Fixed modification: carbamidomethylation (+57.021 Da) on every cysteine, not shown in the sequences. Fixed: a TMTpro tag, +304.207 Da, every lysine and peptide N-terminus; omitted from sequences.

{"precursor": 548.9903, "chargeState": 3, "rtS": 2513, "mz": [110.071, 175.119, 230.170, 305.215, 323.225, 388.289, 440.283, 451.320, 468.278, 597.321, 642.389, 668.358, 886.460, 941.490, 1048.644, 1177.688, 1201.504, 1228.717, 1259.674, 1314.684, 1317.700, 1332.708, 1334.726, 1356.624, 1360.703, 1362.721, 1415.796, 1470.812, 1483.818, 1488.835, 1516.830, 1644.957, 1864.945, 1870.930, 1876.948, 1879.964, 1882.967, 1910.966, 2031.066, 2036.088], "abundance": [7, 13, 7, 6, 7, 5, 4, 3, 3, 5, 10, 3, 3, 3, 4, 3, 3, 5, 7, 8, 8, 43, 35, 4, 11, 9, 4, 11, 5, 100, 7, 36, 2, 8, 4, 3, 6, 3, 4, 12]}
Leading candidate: YEAQKLER [90%]
Modifications: only the fixed ones; Calculated mass: 1643.9492 Da; Intensity explained: 19%; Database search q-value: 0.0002; From protein: Cytosolic acyl coenzyme A thioester hydrolase (Acot7, Q64559)
Identified fragments:
175.119  y1 +R
1048.644  y6
1177.688  y7 +E
468.278  b1 +Y
597.321  b2 +E
668.358  b3 +A
1228.717  b5 +QK
440.283  a1
1644.957  precursor
305.215  cleaved tag

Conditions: Sampled organism(s): Rattus norvegicus. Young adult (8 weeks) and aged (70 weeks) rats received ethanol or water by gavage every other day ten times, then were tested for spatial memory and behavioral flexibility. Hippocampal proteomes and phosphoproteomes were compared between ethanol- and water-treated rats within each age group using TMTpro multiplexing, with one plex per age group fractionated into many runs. Experimental condition: material: hippocampus; time: young adult (8 weeks old at start); tmt mix: ethanol gavage and water gavage rats; fraction: 1. Digestion: trypsin. Tandem mass spectra were obtained on Q Exactive HF.